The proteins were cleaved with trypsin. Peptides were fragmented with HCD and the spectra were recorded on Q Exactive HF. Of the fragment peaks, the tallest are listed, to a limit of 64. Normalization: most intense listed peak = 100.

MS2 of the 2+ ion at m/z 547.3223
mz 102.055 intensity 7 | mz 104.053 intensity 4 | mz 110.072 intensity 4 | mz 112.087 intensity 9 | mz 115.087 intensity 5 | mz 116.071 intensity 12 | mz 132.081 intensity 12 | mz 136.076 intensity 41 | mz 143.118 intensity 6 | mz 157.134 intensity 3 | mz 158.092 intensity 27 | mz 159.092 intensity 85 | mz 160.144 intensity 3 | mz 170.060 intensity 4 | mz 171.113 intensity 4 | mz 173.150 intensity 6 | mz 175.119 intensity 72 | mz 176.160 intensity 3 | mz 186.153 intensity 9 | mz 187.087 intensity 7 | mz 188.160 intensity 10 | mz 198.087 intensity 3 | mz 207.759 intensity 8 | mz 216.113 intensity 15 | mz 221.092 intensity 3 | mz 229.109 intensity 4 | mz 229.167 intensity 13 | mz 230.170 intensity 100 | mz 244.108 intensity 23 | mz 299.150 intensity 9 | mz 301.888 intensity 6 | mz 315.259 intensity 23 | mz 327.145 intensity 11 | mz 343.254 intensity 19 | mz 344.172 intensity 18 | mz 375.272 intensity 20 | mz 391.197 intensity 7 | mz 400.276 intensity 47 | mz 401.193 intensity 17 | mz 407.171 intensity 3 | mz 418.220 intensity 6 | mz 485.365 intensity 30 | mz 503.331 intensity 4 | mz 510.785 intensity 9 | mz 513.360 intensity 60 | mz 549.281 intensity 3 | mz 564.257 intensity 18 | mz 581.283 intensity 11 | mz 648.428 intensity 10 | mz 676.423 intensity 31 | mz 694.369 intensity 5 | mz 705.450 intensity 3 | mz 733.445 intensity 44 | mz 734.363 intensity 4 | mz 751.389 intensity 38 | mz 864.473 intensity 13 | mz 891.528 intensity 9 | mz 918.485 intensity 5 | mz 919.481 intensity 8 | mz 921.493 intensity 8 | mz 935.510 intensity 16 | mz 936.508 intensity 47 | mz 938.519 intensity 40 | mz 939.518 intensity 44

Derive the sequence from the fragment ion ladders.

The neutral mass calculated from the precursor m/z 547.3223 and charge 2+ is 1092.630 Da.

y series, C-terminal end first, starting from the mass of water plus a proton (19.018):
y1 175.119: +156.101 = R
y3 418.220: +243.101 = a mass that would fit D + Q, or E + N, or G + W
y4 581.283: +163.063 = Y
y5 694.369: +113.086 = L/I
y6 751.389: +57.020 = G
Remaining mass between the last y ion and MH+: 342.25 = L/I with the terminal +229.16

b ions: N-terminus first, starting mass one proton (1.007):
b1 343.254: +342.247 = L/I with the terminal +229.16
b2 400.276: +57.022 = G
b3 513.360: +113.084 = L/I
b4 676.423: +163.063 = Y
b5 733.445: +57.022 = G
Difference between MH+ less water and the last b ion: 342.18 = a mass that would fit R + W

Across the two ladders, b 733.445 to the complement of y 175.119: 186.08 = W

The matching peptide is [+229.1629]-IGIYGWR; 1092.628 Da is its calculated mass. These steps cannot tell L from I.

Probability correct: 99%
Assignments: 112.087 imm(R-NH3), 136.076 imm(Y), 143.118 internal-GI-CO, 158.092 y1-NH3, 159.092 imm(W), 171.113 internal-GI, 175.119 y1, 216.113 internal-GW-CO, 221.092 internal-YG, 230.170 intact tag, 244.108 internal-GW, 315.259 a1, 343.254 b1, 344.172 y2-NH3, 391.197 internal-GIYG, 400.276 b2, 401.193 y3-NH3, 407.171 internal-YGW, 418.220 y3, 485.365 a3, 513.360 b3, 564.257 y4-NH3, 581.283 y4, 648.428 a4, 676.423 b4, 694.369 y5, 705.450 a5, 733.445 b5, 734.363 y6-NH3, 751.389 y6